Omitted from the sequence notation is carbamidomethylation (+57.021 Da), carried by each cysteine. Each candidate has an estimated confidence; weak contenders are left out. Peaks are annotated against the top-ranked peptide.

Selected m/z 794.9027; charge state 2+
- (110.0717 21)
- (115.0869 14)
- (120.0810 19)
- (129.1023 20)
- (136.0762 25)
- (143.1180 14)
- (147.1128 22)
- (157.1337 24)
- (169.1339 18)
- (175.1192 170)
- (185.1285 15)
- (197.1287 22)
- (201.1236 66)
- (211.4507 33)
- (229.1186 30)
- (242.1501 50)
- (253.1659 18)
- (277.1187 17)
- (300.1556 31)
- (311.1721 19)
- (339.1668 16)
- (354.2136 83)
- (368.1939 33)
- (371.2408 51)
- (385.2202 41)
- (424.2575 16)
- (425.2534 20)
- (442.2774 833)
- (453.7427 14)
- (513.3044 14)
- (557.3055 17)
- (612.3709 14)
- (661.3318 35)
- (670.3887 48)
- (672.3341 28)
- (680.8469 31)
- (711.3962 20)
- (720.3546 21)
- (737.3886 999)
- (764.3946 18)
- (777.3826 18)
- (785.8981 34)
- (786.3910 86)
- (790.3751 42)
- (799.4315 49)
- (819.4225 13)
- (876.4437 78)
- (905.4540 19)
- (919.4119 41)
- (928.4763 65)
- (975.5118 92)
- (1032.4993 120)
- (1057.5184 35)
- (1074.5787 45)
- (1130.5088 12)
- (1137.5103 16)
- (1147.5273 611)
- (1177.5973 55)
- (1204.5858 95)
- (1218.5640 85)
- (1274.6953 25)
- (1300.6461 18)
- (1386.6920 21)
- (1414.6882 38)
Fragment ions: 175.1192 -> y1, 371.2408 -> y3, 442.2774 -> y4, 557.3055 -> y5, 670.3887 -> y6, 799.4315 -> y7, 928.4763 -> y8, 1057.5184 -> y9, 1204.5858 -> y10, 680.8469 -> y11++, 737.3886 -> y12++, 229.1186 -> b2, 385.2202 -> b3, 661.3318 -> b5, 790.3751 -> b6, 919.4119 -> b7, 1032.4993 -> b8, 1147.5273 -> b9, 1218.5640 -> b10, 1414.6882 -> b12, 354.2136 -> y3-NH3, 425.2534 -> y4-NH3, 672.3341 -> y11-NH3++, 368.1939 -> b3-NH3, 1130.5088 -> b9-NH3, 201.1236 -> a2, 1386.6920 -> a12, 785.8981 -> parent-H2O++, 786.3910 -> parent-NH3++, 169.1339 -> PV-CO internal, 197.1287 -> PV internal, 277.1187 -> FE internal, 300.1556 -> LDA internal, 120.0810 -> F immonium
Putative peptide: DLRFEEELDAPVR
ID confidence: firm
PTMs: none; Theoretical neutral mass: 1587.7893 Da; Precursor mass error: +1.0 ppm; Bonds covered: 11 of 12; Protein's organism: Cupriavidus necator; Order not fixed by the main ion series: P11-V12

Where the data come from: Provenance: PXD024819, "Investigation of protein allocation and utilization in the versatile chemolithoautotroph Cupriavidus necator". The sample comes from Cupriavidus necator H16. The sample: strain: H16 (DSM 428); genome: GCA_000009285.2; material: whole cells; setting: chemostat steady state; medium: minimal medium, ammonium limitation (fructose carbon source); dilution rate: 0.25 per hour. The digest was prepared with trypsin. The fragmentation method was HCD, and the measurements were made on Q Exactive HF.